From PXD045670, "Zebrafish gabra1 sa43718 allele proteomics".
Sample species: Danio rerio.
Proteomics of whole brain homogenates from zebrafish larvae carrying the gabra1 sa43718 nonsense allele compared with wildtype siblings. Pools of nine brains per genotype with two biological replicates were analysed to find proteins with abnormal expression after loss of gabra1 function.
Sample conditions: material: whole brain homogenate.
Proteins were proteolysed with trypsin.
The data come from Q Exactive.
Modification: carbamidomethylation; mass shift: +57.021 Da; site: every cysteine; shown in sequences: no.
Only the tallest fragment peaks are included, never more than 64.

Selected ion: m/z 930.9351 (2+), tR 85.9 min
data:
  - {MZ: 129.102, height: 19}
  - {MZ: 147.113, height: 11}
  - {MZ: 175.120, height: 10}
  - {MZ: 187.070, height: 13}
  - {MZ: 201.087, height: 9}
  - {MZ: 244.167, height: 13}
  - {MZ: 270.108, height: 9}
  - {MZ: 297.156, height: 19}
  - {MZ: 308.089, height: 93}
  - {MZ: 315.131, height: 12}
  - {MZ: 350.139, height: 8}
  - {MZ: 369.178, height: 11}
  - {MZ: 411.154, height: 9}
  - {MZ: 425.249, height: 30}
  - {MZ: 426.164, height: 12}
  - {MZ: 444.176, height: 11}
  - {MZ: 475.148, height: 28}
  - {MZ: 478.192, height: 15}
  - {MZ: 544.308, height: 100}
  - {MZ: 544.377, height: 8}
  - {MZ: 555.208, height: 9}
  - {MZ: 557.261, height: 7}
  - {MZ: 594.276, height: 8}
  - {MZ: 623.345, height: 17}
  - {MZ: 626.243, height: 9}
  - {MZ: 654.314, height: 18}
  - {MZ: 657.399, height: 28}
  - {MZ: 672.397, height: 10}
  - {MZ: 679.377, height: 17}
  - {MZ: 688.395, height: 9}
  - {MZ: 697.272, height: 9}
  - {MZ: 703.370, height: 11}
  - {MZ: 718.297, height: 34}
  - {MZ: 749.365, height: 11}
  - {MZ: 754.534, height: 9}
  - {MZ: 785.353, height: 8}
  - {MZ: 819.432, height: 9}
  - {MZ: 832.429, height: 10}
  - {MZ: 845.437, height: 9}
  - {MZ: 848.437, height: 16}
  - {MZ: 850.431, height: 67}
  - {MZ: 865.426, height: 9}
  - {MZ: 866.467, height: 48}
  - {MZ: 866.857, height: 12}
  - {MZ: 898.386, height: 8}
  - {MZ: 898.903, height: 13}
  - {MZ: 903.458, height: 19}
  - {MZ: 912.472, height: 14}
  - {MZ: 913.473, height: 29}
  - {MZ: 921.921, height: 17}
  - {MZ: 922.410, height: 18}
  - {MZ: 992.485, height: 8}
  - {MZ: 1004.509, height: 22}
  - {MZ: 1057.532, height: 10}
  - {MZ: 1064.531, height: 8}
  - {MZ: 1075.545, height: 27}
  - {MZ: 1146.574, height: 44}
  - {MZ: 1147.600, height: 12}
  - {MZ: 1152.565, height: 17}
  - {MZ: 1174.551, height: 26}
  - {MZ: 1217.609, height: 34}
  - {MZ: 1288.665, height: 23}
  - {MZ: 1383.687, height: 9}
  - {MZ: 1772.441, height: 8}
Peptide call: EAEGGEAAAATAENGEQKK
Reliability: 99%
Alternatives: -
Molecular formula: C74H121N23O33
Theoretical neutral mass: 1859.8497 Da
From protein: Myristoylated alanine-rich C-kinase substrate (marcksb, F6NXD5)
Taxon: Danio rerio
Precursor neutral mass: 1859.856 Da
Identified fragments: 129.102 = y1-H2O, 147.113 = y1, 201.087 = b2, 315.131 = int(AEN), 426.164 = b5-H2O, 444.176 = b5, 555.208 = b6-H2O, 626.243 = b7-H2O, 697.272 = b8-H2O, 703.370 = y6, 832.429 = y7, 903.458 = y8, 921.921 = prec-H2O 2+, 922.410 = prec-NH3 2+, 1004.509 = y9, 1057.532 = y10-H2O, 1075.545 = y10, 1146.574 = y11, 1217.609 = y12, 1288.665 = y13